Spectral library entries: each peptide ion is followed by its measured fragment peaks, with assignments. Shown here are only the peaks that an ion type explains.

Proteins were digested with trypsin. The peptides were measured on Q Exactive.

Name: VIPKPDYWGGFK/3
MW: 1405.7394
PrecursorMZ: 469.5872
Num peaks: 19
120.081 145 imm(F)
129.102 999 y1-H2O
130.086 46 y1-NH3
136.076 61 imm(Y)
147.113 69 y1
159.092 44 imm(W)
185.165 547 a2
213.087 36 internal PD
213.160 75 b2
226.155 212 internal PK
294.181 10 y2
351.203 22 y3
376.150 42 internal PDY
408.224 76 y4
594.304 40 y5
676.274 10 internal PDYWGG
757.368 66 y6
872.394 29 y7
969.448 333 y8
Confidence: confident, 99%

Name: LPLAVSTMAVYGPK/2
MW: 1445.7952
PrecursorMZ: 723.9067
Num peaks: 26
129.103 276 y1-H2O
130.087 46 y1-NH3
136.076 410 imm(Y)
147.113 53 y1
157.134 41 internal LA-CO
183.150 876 a2
185.129 35 internal LA
211.144 999 b2
244.166 120 y2
258.145 35 internal AVS
282.181 664 internal PLA
301.187 280 y3
306.218 33 b3-H2O
324.228 161 b3
367.270 43 a4
381.250 142 internal PLAV
395.265 179 b4
464.252 293 y4
466.338 51 a5
494.333 60 b5
563.320 44 y5
866.443 144 y8
953.477 388 y9
1052.546 451 y10
1123.581 420 y11
1236.666 221 y12
Confidence: confident, 99%

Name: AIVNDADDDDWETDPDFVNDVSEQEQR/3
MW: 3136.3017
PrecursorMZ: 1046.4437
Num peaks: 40
230.077 138 internal ND
284.197 161 b3
301.114 47 internal NDA
302.113 31 internal DW
303.177 371 y2
316.129 35 internal WE
328.114 218 internal DPD
329.145 222 internal VND
346.087 41 internal DDD
360.155 343 internal PDF
429.161 34 internal TDPD
432.220 188 y3
459.223 104 internal PDFV
475.183 47 internal DPDF
496.240 53 b5-NH3
513.266 58 b5
515.209 43 internal EQEQ
543.252 34 y4-NH3
560.279 274 y4
567.277 54 b6-NH3
671.310 36 y5-H2O
688.294 107 internal PDFVND
689.322 235 y5
776.354 999 y6
875.421 431 y7
929.378 34 b9
990.449 330 y8
1044.412 250 b10
1087.464 138 y9-NH3
1104.491 956 y9
1203.559 348 y10
1213.466 40 b11-NH3
1230.485 41 b11
1350.623 138 y11
1359.535 42 b12
1448.630 30 y12-NH3
1465.653 99 y12
1545.680 32 y13-NH3
1562.709 272 y13
1575.602 46 b14
Confidence: confident, 99%